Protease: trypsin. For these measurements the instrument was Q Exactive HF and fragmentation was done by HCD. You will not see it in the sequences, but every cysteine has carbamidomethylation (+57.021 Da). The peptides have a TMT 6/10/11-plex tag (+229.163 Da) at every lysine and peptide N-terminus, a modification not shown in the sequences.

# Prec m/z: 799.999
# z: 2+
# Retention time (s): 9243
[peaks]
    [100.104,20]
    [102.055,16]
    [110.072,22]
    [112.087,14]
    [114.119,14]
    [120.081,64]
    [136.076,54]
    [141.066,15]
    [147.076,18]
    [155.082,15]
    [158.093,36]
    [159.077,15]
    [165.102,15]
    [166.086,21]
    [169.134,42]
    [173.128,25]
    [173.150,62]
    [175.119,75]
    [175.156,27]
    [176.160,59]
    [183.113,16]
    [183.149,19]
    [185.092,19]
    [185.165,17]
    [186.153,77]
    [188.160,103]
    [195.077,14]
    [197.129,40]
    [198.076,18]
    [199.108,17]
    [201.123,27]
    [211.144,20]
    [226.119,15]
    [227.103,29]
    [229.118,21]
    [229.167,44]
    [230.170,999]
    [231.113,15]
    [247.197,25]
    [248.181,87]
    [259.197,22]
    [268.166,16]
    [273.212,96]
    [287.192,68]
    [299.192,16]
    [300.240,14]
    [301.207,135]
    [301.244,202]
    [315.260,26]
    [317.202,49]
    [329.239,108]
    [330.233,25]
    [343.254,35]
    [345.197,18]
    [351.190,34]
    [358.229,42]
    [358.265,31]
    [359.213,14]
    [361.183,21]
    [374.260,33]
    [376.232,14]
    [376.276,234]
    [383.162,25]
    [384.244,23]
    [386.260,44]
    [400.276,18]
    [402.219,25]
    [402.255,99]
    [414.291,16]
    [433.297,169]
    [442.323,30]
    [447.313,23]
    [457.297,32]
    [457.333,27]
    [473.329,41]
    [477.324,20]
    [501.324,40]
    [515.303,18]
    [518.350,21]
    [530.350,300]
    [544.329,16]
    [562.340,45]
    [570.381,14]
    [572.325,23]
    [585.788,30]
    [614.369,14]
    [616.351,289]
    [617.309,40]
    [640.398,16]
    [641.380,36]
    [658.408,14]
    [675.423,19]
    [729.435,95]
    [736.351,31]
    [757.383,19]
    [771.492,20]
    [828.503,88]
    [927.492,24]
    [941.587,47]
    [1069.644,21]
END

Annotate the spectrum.
y1 +K at 376.276, y2 +G at 433.297, y3 +P at 530.350, y4 +Q at 658.408, y5 +L at 771.492, b1 +A at 301.207, b2 +T at 402.255, b3 +V at 501.324, b4 +D at 616.351, b5 +L at 729.435, b6 +V at 828.503, b7 +L at 941.587, b8 +Q at 1069.644, y1-H2O at 358.265, y4-H2O at 640.398, y4-NH3 at 641.380, b2-H2O at 384.244, a1 at 273.212, a2 at 374.260, a3 at 473.329, whole tag at 230.170

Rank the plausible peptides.
ATVDLVLQPGK [confident]

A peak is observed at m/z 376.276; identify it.
m/z 376.276: y1, the last residue (K), charge 1+.

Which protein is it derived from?
peptidylprolyl isomerase (EMIHUDRAFT_440955, R1F9L9), residues 195 to 205.

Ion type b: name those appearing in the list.
b1, b2, b3, b4, b5, b6, b7 and b8.

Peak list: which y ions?
y1, y2, y3, y4 and y5.